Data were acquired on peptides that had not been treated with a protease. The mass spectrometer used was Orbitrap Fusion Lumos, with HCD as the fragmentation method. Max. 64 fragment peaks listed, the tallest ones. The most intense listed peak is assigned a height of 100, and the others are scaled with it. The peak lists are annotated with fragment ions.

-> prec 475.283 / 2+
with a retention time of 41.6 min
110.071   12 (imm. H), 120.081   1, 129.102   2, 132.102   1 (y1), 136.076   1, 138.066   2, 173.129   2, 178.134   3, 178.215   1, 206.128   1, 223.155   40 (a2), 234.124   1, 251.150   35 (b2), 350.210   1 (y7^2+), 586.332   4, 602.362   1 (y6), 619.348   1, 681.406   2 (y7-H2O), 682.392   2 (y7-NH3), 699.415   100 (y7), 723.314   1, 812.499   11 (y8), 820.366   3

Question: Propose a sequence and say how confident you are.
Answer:
1. HLPSRVGAL - 0.95
2. HLPQSVRI - 0.05

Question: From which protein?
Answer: Huntingtin (HTT, P42858), residues 2775 to 2783.